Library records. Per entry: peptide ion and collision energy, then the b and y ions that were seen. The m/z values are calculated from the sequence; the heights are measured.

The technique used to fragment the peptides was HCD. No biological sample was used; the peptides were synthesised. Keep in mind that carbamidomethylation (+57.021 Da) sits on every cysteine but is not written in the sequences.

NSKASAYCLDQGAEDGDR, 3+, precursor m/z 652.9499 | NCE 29
174.087 / 3% = y3(2+)
175.119 / 17% = y1
347.167 / 22% = y3
401.214 / 10% = b4
424.181 / 9% = y8(2+)
441.692 / 12% = b8(2+)
462.194 / 24% = y4
488.246 / 5% = b5
555.748 / 7% = b10(2+)
559.283 / 19% = b6
591.237 / 33% = y5
662.274 / 19% = y6
719.295 / 100% = y7
722.347 / 36% = b7
847.354 / 36% = y8
882.377 / 28% = b8
962.381 / 50% = y9
995.461 / 10% = b9
1075.465 / 16% = y10
1110.488 / 14% = b10
1235.496 / 5% = y11

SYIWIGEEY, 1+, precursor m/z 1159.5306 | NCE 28
182.081 / 3% = y1
251.103 / 29% = b2
311.124 / 8% = y2
364.187 / 95% = b3
440.166 / 2% = y3
497.188 / 8% = y4
550.266 / 100% = b4
610.272 / 26% = y5
663.350 / 31% = b5
720.372 / 8% = b6
796.351 / 23% = y6
849.414 / 8% = b7
909.435 / 2% = y7
978.457 / 5% = b8

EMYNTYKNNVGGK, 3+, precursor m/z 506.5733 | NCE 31
147.113 / 27% = y1
204.134 / 23% = y2
261.090 / 15% = b2
261.156 / 79% = y3
358.706 / 18% = y7(2+)
360.224 / 22% = y4
440.238 / 41% = y8(2+)
474.267 / 12% = y5
490.762 / 54% = y9(2+)
547.783 / 73% = y10(2+)
588.310 / 59% = y6
629.315 / 100% = y11(2+)
694.835 / 8% = y12(2+)
716.405 / 46% = y7
879.468 / 27% = y8
980.516 / 21% = y9

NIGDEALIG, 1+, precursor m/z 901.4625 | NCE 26
189.123 / 2% = y2
228.134 / 20% = b2
285.156 / 4% = b3
302.207 / 2% = y3
400.183 / 16% = b4
529.225 / 19% = b5
600.262 / 82% = b6
713.346 / 100% = b7
787.420 / 1% = y8
826.430 / 33% = b8

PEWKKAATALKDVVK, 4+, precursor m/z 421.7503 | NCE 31
147.113 / 100% = y1
173.128 / 6% = y3(2+)
227.103 / 80% = b2
246.181 / 43% = y2
271.142 / 4% = b4(2+)
294.689 / 15% = y5(2+)
335.190 / 30% = b5(2+)
345.250 / 26% = y3
351.231 / 7% = y6(2+)
370.708 / 15% = b6(2+)
381.908 / 11% = y11(3+)
386.750 / 9% = y7(2+)
406.227 / 11% = b7(2+)
408.908 / 2% = b11(3+)
413.182 / 19% = b3
424.606 / 2% = y12(3+)
437.274 / 20% = y8(2+)
447.250 / 33% = b12(3+)
456.751 / 15% = b8(2+)
460.277 / 98% = y4
472.792 / 20% = y9(2+)
480.273 / 26% = b13(3+)
486.633 / 28% = y13(3+)
492.269 / 46% = b9(2+)
508.311 / 41% = y10(2+)
513.296 / 11% = b14(3+)
529.647 / 17% = y14(3+)
541.277 / 9% = b4
548.811 / 19% = b10(2+)
572.358 / 24% = y11(2+)
588.372 / 50% = y5
612.859 / 17% = b11(2+)
636.406 / 11% = y12(2+)
669.372 / 6% = b5
670.372 / 28% = b12(2+)
701.456 / 17% = y6
719.906 / 11% = b13(2+)
740.409 / 7% = b6
772.493 / 17% = y7
811.446 / 7% = b7
873.540 / 9% = y8
983.531 / 7% = b9
1015.615 / 4% = y10
1096.615 / 4% = b10

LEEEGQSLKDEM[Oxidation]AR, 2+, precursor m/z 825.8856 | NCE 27
243.134 / 33% = b2
522.234 / 33% = y4
575.780 / 50% = y10(2+)
637.261 / 33% = y5
640.301 / 50% = y11(2+)
704.822 / 100% = y12(2+)
765.356 / 33% = y6
769.344 / 33% = y13(2+)
878.440 / 17% = y7
965.472 / 50% = y8
1129.537 / 33% = b10
1150.552 / 33% = y10

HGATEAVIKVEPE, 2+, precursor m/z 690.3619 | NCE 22
148.060 / 5% = y1
195.088 / 13% = b2
245.113 / 100% = y2
266.125 / 8% = b3
367.172 / 4% = b4
374.156 / 9% = y3
454.253 / 1% = b9(2+)
473.224 / 2% = y4
496.215 / 6% = b5
503.788 / 7% = b10(2+)
557.803 / 1% = y10(2+)
567.252 / 5% = b6
568.309 / 47% = b11(2+)
601.319 / 10% = y5
616.835 / 8% = b12(2+)
666.321 / 12% = b7
714.403 / 7% = y6
779.405 / 13% = b8
813.472 / 2% = y7
884.509 / 3% = y8
907.500 / 4% = b9
1006.568 / 8% = b10
1013.551 / 2% = y9
1114.599 / 4% = y10
1135.611 / 38% = b11
1185.636 / 4% = y11
1242.658 / 4% = y12